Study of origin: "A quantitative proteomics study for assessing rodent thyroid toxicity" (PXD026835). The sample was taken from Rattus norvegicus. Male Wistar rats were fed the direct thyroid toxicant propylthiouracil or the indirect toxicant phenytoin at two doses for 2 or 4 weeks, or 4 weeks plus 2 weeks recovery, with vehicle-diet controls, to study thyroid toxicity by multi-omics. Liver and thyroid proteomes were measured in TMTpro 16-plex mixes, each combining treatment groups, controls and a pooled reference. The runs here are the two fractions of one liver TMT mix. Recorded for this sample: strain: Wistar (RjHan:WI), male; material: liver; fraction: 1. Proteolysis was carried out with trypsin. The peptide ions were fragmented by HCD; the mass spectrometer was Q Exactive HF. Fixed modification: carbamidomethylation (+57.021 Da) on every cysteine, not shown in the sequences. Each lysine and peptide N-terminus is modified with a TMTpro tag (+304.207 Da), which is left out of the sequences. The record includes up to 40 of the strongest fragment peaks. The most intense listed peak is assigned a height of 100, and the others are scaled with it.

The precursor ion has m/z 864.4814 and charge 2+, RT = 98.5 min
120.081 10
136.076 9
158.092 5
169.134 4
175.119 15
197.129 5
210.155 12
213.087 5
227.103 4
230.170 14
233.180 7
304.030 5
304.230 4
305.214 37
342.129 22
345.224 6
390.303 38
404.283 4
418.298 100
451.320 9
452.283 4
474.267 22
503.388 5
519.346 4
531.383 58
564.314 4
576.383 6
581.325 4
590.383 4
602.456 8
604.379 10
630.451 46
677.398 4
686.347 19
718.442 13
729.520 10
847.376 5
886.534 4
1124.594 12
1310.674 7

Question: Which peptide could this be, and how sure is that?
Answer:
#1 LWPVLEPDEVAR - 0.90

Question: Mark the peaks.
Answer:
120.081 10 ?
136.076 9 ?
158.092 5 y1-NH3
169.134 4 PV-CO internal
175.119 15 y1
197.129 5 PV internal
210.155 12 ?
213.087 5 PD internal
227.103 4 EP internal
230.170 14 ?
233.180 7 ?
304.030 5 ?
304.230 4 ?
305.214 37 intact tag
342.129 22 EPD internal
345.224 6 y3
390.303 38 a1
404.283 4 ?
418.298 100 b1
451.320 9 ?
452.283 4 ?
474.267 22 y4
503.388 5 ?
519.346 4 ?
531.383 58 ?
564.314 4 ?
576.383 6 a2
581.325 4 ?
590.383 4 ?
602.456 8 ?
604.379 10 b2
630.451 46 ?
677.398 4 ?
686.347 19 y6
718.442 13 ?
729.520 10 ?
847.376 5 ?
886.534 4 ?
1124.594 12 y10
1310.674 7 y11

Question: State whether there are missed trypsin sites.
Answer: No, none.